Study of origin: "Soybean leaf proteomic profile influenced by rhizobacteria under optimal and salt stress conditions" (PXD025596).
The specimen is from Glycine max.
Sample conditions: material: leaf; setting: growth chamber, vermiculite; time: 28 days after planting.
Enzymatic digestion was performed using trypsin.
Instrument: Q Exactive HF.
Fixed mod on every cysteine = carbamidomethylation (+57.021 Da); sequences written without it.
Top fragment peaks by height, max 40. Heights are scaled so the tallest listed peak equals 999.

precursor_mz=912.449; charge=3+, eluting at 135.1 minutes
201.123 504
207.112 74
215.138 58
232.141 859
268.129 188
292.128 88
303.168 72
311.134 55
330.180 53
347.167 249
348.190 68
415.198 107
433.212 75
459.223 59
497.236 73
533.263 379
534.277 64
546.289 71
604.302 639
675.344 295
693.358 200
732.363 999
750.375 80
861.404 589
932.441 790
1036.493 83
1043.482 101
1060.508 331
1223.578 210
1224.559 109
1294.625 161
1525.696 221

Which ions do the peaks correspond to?
y2 232.14 | y3 347.17 | y5 533.26 | y6 604.30 | y7 675.34 | y8 732.36 | y9 861.40 | y10 932.44 | y11 1060.51 | y12 1223.58 | y13 1294.63 | y16 1525.70 | b2 201.12 | b3 348.19 | y11-NH3 1043.48 | b3-H2O 330.18 | int. YQ 292.13 | int. PSTFL 546.29 | int. PSTFLF 693.36

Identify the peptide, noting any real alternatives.
SLFPSTFLFGIGSSAYQAEGAASVDGR
Confidence: 0.99